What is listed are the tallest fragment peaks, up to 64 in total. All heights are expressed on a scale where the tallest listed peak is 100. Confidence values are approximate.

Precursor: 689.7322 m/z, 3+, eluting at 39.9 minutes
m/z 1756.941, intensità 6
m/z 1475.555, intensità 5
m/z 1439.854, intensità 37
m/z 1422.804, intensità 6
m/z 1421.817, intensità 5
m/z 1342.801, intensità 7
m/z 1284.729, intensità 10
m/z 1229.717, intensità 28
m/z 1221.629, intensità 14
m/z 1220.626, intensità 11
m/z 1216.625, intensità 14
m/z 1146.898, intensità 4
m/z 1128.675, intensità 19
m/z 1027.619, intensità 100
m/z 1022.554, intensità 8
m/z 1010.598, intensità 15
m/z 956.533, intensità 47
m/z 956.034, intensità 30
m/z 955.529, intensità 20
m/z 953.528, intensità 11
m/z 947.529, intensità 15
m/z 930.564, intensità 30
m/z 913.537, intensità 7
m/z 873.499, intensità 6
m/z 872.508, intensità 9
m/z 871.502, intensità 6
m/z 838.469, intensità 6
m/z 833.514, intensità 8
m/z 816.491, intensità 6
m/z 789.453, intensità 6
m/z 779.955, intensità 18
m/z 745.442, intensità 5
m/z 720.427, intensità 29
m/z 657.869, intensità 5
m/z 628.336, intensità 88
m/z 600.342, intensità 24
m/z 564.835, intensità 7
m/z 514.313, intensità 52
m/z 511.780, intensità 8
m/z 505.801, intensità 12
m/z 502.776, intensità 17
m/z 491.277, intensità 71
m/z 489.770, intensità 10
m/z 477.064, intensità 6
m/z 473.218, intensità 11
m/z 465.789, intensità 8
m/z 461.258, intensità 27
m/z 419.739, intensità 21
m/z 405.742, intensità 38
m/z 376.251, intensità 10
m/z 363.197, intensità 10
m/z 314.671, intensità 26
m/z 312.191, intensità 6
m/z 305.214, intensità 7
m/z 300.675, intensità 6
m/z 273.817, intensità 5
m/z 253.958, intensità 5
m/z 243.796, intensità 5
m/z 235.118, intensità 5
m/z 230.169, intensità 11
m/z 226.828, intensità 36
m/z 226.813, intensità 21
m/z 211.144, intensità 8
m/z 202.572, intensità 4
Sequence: (+304.21)-ADHPLTTPPPK(+304.21)ER, 99%
Chemical formula: C80[13C]14H153N21[15N]4O26; Precursor error: -1.1 ppm
Fragment matches: 833.514 is y4, 930.564 is y5, 465.789 is y5^2, 1027.619 is y6, 514.313 is y6^2, 1128.675 is y7, 564.835 is y7^2, 1229.717 is y8, 1342.801 is y9, 1439.854 is y10, 720.427 is y10^2, 376.251 is b1, 491.277 is b2, 628.336 is b3, 314.671 is b3^2, 363.197 is b4^2, 838.469 is b5, 419.739 is b5^2, 816.491 is y4-17, 913.537 is y5-17, 1010.598 is y6-17, 505.801 is y6-17^2, 779.955 is y11-18^2, 461.258 is b6-18^2, 1022.554 is b7-18, 511.780 is b7-18^2, 600.342 is a3, 211.144 is internal PL, 235.118 is internal HP, 312.191 is internal PLT, 305.214 is cleaved tag

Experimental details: The protein sample was treated with trypsin for digestion. Instrument: Orbitrap Fusion Lumos.